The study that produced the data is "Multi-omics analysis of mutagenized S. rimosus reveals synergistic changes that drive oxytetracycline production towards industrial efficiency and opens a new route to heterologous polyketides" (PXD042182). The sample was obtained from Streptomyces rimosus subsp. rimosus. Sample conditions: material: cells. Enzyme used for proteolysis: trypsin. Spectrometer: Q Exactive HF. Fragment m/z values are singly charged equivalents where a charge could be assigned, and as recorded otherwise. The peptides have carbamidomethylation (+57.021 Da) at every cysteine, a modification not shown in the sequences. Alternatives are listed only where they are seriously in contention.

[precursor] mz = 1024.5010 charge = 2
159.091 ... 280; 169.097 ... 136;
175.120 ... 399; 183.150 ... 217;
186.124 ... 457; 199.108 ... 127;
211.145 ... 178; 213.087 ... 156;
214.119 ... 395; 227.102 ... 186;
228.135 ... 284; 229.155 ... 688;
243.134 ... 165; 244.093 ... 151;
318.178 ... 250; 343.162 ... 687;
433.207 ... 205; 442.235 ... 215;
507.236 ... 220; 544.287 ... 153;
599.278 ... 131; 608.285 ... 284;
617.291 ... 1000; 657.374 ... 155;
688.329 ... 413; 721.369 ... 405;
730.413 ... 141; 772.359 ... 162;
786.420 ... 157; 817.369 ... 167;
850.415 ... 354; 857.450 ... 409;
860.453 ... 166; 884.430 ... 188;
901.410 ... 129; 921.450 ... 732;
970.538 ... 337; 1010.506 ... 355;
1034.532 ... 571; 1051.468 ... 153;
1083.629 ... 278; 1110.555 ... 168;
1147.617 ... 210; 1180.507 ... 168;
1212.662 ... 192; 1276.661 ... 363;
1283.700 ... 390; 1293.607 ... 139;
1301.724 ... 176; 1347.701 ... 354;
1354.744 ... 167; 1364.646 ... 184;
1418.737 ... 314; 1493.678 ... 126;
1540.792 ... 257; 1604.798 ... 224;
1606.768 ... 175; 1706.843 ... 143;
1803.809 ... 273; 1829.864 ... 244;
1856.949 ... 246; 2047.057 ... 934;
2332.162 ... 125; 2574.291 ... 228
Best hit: NVETGEAAELLAELTGM(ox)QR
Confidence in the match: high, 99%
Competing matches: nothing close
Precursor error: -0.8 ppm
Explained intensity: 43%
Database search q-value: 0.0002
Protein: Linear gramicidin synthase subunit B (lgrB1, A0ABY3YSQ8)
Species: Streptomyces rimosus
Measured neutral mass: 2046.987 Da
Stretches of unproven order: N1-V2, G5-E6, G16-Q18
Assigned peaks: 175.120 y1, 186.124 a2, 214.119 b2, 343.162 b3, 507.236 y4, 544.287 y5-CH4SO, 608.285 y5, 657.374 y6-CH4SO, 721.369 y6, 850.415 y7, 857.450 y8-CH4SO, 921.450 y8, 970.538 y9-CH4SO, 1034.532 y9, 1147.617 y10, 1212.662 y11-CH4SO, 1276.661 y11, 1283.700 y12-CH4SO, 1347.701 y12, 1354.744 y13-CH4SO, 1418.737 y13, 1604.798 y15